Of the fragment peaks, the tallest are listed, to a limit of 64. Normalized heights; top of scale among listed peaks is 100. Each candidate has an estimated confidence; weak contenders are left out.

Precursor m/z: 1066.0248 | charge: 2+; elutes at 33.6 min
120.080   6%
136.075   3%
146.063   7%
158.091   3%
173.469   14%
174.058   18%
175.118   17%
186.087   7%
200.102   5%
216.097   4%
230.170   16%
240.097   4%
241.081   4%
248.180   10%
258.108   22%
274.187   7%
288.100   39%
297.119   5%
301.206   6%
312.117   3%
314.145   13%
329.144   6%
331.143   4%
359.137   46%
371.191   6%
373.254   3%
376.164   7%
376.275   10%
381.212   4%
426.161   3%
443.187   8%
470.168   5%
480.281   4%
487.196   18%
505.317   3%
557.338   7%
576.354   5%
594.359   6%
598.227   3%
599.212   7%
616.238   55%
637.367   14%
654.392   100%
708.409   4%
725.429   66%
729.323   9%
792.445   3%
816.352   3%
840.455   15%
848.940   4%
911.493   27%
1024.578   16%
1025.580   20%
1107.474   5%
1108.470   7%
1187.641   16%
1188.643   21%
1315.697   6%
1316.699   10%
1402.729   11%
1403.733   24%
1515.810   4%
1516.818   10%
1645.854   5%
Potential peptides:
  [Acetyl]-MNAQELSQYLADAPPSVVR [confident]
Calculated monoisotopic mass: 2130.0416 Da; Error: -3.1 ppm; Bond coverage: 17 of 18; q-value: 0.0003; Protein match: Dipeptidyl peptidase 3 (CTHT_0009590, G0S0D1); Protein positions: 1-19; Residues the ladder does not order: P15-S16
Annotated peaks: 175.118 (y1) | 274.187 (y2) | 373.254 (y3) | 557.338 (y5) | 654.392 (y6) | 725.429 (y7) | 840.455 (y8) | 911.493 (y9) | 1024.578 (y10) | 1187.641 (y11) | 1315.697 (y12) | 1402.729 (y13) | 1515.810 (y14) | 174.058 (b1) | 288.100 (b2) | 359.137 (b3) | 487.196 (b4) | 616.238 (b5) | 729.323 (b6) | 816.352 (b7) | 1107.474 (b9) | 158.091 (y1-NH3) | 637.367 (y6-NH3) | 708.409 (y7-NH3) | 470.168 (b4-NH3) | 598.227 (b5-H2O) | 599.212 (b5-NH3) | 146.063 (a1) | 331.143 (a3) | 186.087 (int NA) | 200.102 (int AQ) | 216.097 (int SQ) | 240.097 (int QE-H2O) | 258.108 (int QE) | 314.145 (int NAQ) | 329.144 (int AQE) | 371.191 (int QEL) | 381.212 (int PPSV) | 443.187 (int NAQE) | 480.281 (int PPSVV) | 136.075 (Imm-Y) | 1025.580 (y10 isotope) | 1108.470 (b9 isotope) | 1188.643 (y11 isotope)

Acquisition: Source organism: Thermochaetoides thermophila. Sample conditions: strain: CGMCC 3.17990; material: mycelium; medium: CCM medium; time: 3 days growth; temperature: 30, 50 and 55 °C mixed in one TMT set; fraction: 17. The digest was prepared with trypsin. Instrument: Q Exactive Plus (fragmentation by HCD).